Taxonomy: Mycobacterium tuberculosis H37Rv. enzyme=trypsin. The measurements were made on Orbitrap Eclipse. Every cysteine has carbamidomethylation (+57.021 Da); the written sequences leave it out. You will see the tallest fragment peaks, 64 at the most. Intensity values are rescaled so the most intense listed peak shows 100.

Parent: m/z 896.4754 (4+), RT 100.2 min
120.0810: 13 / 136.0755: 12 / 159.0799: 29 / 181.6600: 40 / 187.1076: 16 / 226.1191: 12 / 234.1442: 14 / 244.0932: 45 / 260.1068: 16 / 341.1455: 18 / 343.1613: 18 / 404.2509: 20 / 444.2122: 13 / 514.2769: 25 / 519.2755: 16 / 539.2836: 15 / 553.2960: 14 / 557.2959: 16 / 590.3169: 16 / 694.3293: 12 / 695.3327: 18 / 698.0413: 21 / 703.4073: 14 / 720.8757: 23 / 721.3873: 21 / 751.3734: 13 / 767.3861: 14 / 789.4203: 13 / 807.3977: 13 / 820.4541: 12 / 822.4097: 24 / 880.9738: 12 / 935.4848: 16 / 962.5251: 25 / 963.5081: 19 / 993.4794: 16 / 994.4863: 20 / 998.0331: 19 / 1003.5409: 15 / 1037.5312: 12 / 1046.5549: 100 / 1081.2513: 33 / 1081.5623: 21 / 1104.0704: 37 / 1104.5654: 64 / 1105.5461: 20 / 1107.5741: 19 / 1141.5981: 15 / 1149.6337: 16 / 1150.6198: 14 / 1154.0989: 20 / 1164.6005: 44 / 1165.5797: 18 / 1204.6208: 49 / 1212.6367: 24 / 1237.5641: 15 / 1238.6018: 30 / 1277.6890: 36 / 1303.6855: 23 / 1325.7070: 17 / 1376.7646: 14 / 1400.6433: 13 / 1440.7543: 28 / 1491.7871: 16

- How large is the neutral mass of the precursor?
  3581.872 Da, i.e. (m/z − 1.00728) × 4.

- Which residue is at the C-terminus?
  K (lysine).

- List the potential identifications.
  {"GADVTLIAGHTAGLVDPAGVEVVHVSSAQQLADAVSK": "99%"}

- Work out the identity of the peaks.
  internal VS: 187.11
internal PAG: 226.12
y2: 234.14
b3: 244.09
internal DPAG: 341.15
b4: 343.16
y4: 404.25
b5: 444.21
y5: 519.28
b6-H2O: 539.28
internal PAGVEV: 553.30
b6: 557.30
y6: 590.32
y21^3: 698.04
y7: 703.41
y14^2: 720.88
b10: 935.48
y19^2: 962.53
y20^2: 998.03
y21^2: 1046.55
y22^2: 1104.07
y22^2 iso1: 1104.57
b12: 1107.57
b13: 1164.60
y12: 1204.62
b14: 1277.69
y13: 1303.69
b15: 1376.76
y14: 1440.75
b16: 1491.79

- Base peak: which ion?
  m/z 1046.5549 is y21^2: the last 21 residues (PAGVEVVHVSSAQQLADAVSK), charge 2+.

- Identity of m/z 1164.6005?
  m/z 1164.6005 corresponds to b13, i.e. the first 13 residues (GADVTLIAGHTAG), charge 1+.